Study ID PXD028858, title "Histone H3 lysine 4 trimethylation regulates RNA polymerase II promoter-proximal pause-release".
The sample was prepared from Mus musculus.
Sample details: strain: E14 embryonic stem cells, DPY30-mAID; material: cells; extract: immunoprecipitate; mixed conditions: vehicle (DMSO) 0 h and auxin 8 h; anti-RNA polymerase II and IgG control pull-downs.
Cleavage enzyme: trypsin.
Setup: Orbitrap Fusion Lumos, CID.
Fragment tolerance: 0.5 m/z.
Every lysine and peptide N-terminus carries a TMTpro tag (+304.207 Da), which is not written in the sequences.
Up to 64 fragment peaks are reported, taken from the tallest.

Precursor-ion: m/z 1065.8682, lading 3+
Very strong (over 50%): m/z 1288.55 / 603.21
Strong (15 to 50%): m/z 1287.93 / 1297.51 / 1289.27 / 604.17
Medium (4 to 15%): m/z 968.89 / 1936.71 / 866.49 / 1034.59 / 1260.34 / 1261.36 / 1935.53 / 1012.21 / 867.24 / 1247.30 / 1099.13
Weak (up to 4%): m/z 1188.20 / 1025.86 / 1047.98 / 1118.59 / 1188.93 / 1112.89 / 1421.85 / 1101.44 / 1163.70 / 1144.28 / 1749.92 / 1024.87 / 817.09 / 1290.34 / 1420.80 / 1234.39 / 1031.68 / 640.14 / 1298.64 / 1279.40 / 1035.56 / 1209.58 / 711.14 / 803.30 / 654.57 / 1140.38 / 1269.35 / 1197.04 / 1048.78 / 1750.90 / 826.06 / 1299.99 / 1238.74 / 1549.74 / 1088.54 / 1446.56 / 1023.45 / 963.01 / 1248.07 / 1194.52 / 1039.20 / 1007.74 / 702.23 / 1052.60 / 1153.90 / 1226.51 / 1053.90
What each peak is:
m/z 603.21: y5
m/z 803.30: y7 +TV
m/z 1260.34: y12
m/z 1446.56: y14 +DA
m/z 1420.80: b10
m/z 1749.92: b13 +ETV
m/z 1197.04: b20^2
m/z 1297.51: b22^2 +TV
m/z 866.49: b13-H2O^2
m/z 1287.93: b22-H2O^2
m/z 604.17: y5 isotope
m/z 1261.36: y12 isotope
m/z 1750.90: b13 isotope
Candidate: VFIEETGNLIETVDAPDSSATVPESDR
Assignment confidence: highly likely, 90%
Molecular formula: C131[13C]7H220N32[15N]2O52; Calculated monoisotopic mass: 3194.5791 Da; Share of listed intensity explained: 41%; Cleavages seen: 5 of 26; Source protein: RNA polymerase II-associated protein 3 (Rpap3, Q9D706); Order not fixed by the main ion series: V1-I10, E11-V13, D14-A15, P16-A20, T21-V22, P23-R27